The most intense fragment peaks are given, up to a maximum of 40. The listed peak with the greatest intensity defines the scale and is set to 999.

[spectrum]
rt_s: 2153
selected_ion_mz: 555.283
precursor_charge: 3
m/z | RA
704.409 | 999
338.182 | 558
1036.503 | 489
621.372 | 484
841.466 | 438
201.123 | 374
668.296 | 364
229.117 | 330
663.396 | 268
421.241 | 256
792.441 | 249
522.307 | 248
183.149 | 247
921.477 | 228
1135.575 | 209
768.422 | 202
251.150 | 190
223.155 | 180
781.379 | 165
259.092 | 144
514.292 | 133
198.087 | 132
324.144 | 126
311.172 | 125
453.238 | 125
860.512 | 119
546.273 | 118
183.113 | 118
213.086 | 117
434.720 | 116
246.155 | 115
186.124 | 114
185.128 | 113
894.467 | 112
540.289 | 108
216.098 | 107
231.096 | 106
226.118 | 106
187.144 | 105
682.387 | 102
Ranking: {"KVETDWHM[Oxidation]VYLAR": "90%"}
Mods: oxidation on M8
Molecular formula: C75H114N20O21S
Matched intensity: 33%
Bonds covered: 6 of 12
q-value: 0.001
From protein: Peptide-N(4)-(N-acetyl-beta-glucosaminyl)asparagine amidase (NGLY1, Q96IV0)
Position in protein: 530-542
Peak labels:
| m/z | ion |
|---|---|
| 704.41 | y6-CH4SO |
| 621.37 | y5 |
| 841.47 | y7-CH4SO |
| 421.24 | y7-CH4SO^2 |
| 522.31 | y4 |
| 768.42 | y6 |
| 453.24 | y7^2 |
| 546.27 | y8^2 |
| 246.16 | y2 |

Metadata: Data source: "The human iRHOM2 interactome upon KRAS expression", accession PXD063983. The origin of the sample is Homo sapiens. Conditions of this sample: material: cells (anti-HA immunoprecipitate); genotype: HA-iRhom2 wild type; treatment: GFP control; medium: DMEM high glucose with 10% FBS; extract: anti-HA pull-down, on-bead tryptic digest. Digestion protease: trypsin. MS/MS on Q Exactive, fragmentation by HCD.